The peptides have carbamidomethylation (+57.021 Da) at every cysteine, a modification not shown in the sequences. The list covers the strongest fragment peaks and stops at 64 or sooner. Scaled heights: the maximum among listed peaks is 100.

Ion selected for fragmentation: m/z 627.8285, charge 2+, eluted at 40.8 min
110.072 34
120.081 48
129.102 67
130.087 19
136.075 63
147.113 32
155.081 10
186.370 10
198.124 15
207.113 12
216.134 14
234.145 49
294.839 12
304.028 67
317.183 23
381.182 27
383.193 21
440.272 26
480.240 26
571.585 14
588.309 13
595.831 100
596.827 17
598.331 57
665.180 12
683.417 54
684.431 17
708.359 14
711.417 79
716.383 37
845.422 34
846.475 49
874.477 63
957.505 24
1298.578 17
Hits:
* RIEAQIYM[+15.9949]SK (prob. 0.99)
Modifications: oxidation on M8 | Molecular formula: C54H91N15O17S | Mass error: -1.1 ppm | Matched intensity: 55% | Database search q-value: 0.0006 | Source protein: Protein translocase subunit SecY (secY, A0AAI8MMW8) | Position in protein: 398-407 | Species: Helicobacter cinaedi | Order not fixed by the main ion series: R1-Q5
Assigned peaks:
| m/z | ion |
|---|---|
| 147.113 | y1 |
| 234.145 | y2 |
| 381.182 | y3 |
| 598.331 | b5 |
| 711.417 | b6 |
| 874.477 | b7 |
| 129.102 | y1-H2O |
| 130.087 | y1-NH3 |
| 216.134 | y2-H2O |
| 317.183 | y3-CH4SO |
| 683.417 | a6 |
| 595.831 | parent-CH4SO^2+ |
| 136.075 | immonium Y |

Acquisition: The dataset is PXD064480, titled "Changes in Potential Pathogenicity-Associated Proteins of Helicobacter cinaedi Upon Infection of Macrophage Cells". The sample was sourced from Helicobacter cinaedi CCUG 18818 = ATCC BAA-847. Experimental condition: strain: ATCC BAA-847. Proteins were digested with trypsin. The data come from Q Exactive HF.